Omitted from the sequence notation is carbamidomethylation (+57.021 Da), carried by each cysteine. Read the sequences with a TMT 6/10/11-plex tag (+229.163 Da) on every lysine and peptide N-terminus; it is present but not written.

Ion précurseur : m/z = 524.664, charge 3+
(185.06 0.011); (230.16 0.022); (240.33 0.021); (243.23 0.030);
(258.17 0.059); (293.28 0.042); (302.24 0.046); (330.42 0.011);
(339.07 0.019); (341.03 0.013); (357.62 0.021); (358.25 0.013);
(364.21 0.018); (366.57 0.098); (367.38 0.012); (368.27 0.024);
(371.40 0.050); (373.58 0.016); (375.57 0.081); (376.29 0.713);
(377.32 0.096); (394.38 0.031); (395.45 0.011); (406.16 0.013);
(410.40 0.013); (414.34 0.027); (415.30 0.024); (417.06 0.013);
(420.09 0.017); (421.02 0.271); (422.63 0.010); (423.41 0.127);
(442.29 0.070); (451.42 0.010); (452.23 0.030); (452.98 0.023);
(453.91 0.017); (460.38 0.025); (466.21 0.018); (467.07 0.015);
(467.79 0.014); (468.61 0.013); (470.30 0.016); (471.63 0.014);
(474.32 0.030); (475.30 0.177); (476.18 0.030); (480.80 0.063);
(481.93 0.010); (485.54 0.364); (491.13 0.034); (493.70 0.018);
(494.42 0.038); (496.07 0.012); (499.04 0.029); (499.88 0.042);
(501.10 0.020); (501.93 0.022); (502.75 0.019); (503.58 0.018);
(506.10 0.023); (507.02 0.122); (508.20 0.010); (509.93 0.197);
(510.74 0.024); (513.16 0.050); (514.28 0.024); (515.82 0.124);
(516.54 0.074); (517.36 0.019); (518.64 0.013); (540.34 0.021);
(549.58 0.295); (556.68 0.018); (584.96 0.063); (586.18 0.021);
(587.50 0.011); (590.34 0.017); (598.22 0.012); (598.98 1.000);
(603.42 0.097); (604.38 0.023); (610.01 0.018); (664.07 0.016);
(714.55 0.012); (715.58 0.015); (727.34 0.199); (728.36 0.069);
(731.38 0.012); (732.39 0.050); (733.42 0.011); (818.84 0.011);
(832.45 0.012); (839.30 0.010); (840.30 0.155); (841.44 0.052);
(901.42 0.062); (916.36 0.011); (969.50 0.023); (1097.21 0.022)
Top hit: IVDAVIEQVK [99%]
Mods: only the fixed ones
Chemical formula: C66[13C]8H128N14[15N]2O20
Calculated monoisotopic mass: 1570.9700 Da
Explained intensity: 59%
Bond coverage: 6 of 9
Source protein: A-kinase anchor protein 13 (AKAP13, Q12802)
Organism: Homo sapiens
Neutral mass: 1570.970 Da
Order not fixed by the main ion series: I1-V2, D3-V5
Annotation:
  302.24 y3++
  376.29 y1
  377.32 y1 isotope
  421.02 b6++
  423.41 y5++
  442.29 b2
  475.30 y2
  476.18 y2 isotope
  485.54 b7++
  549.58 b8++
  598.98 b9++
  603.42 y3
  604.38 y3 isotope
  727.34 b5
  728.36 b5 isotope
  732.39 y4
  733.42 y4 isotope
  969.50 b7

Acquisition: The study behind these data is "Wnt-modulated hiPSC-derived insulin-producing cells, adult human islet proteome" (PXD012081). Organism: Homo sapiens. Sample conditions: run type: fraction series; material: hiPSC-derived pancreatic endocrine cells and adult pancreatic islets (mixed in TMT pool); extract: basic pH reversed-phase peptide fraction. Protease: trypsin. The fragmentation method was CID, and the measurements were made on Orbitrap Fusion. MS2 resolution: low (0.5 m/z tolerance).